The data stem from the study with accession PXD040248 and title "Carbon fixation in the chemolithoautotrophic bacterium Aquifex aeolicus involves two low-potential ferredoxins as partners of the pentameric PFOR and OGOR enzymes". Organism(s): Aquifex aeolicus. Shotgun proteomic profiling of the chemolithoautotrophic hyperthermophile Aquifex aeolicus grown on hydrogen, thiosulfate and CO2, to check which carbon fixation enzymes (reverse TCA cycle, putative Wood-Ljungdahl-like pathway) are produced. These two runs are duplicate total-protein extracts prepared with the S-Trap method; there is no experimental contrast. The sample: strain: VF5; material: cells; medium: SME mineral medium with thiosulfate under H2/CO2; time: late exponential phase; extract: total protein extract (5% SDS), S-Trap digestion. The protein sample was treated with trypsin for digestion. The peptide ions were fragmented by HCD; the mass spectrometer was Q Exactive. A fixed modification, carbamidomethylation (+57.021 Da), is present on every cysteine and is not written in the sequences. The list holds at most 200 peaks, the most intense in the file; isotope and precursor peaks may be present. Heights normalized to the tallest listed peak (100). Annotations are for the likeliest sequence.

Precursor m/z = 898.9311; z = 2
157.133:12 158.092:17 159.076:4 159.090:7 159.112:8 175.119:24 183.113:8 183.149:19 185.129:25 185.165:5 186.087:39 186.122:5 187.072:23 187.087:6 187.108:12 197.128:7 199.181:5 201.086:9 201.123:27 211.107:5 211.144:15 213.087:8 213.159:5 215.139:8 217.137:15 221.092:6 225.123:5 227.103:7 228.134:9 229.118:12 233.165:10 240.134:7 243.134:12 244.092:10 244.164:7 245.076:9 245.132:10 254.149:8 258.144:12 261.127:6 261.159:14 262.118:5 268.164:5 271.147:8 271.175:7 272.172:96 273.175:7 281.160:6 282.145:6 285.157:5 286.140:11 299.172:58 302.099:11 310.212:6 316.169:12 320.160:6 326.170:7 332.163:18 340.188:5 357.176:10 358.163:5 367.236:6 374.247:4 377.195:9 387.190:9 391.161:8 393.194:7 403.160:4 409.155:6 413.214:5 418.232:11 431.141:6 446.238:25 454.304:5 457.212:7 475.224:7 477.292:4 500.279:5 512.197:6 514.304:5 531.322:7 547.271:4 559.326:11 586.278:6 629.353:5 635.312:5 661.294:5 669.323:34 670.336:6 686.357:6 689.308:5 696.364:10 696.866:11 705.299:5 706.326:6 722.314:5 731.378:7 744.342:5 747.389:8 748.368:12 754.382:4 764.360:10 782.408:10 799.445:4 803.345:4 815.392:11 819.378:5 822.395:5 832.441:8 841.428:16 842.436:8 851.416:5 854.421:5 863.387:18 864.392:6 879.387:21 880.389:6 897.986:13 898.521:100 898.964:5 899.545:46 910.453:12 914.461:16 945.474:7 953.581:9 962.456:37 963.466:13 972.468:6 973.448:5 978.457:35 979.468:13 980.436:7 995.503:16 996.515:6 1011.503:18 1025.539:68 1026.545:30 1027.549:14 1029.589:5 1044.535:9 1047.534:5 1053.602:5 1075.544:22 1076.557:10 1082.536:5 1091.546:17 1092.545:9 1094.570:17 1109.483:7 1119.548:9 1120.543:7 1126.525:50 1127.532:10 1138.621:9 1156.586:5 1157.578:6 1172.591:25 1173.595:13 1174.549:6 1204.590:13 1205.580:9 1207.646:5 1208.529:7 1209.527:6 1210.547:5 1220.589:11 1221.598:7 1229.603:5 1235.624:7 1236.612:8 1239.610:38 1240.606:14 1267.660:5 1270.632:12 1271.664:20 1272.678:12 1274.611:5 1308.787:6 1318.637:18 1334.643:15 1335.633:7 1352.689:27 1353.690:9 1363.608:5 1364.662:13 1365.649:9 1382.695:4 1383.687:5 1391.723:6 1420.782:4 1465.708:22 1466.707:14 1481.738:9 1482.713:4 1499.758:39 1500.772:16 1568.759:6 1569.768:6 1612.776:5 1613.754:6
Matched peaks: 157.133 = a2; 158.092 = y1-NH3; 175.119 = y1; 185.129 = b2; 268.164 = b3-CH4SO; 332.163 = b3; 377.195 = y3; 705.299 = b6-NH3; 722.314 = b6; 748.368 = y6; 854.421 = y14-H2O++; 863.387 = y7; 864.392 = y7 iso1; 962.456 = y8; 963.466 = y8 iso1; 1075.544 = y9; 1204.590 = y10; 1318.637 = y11; 1465.708 = y12; 1466.707 = y12 iso1
ID: ALM(+15.99)FNEIVDEEIAMR
Confidence in the match: very strong, 98%
PTMs: oxidation on M3
Chemical formula: C77H125N19O26S2
Explained intensity: 13%
Source protein: Carbon monoxide dehydrogenase (aq_1192, O67252)
Residues: 28-42
Observed mass: 1795.848 Da
Stretches of unproven order: A1-L2, E10-I12, A13-M14
Probably co-isolated: NAIFLIDTYDTIEAAK (2+), giving 186.087 = b2; 299.172 = b3; 418.232 = y4; 446.238 = b4; 559.326 = b5; 747.389 = y7; 910.453 = y8; 1011.503 = y9; 1126.525 = y10; 1239.610 = y11; 1352.689 = y12; 1499.758 = y13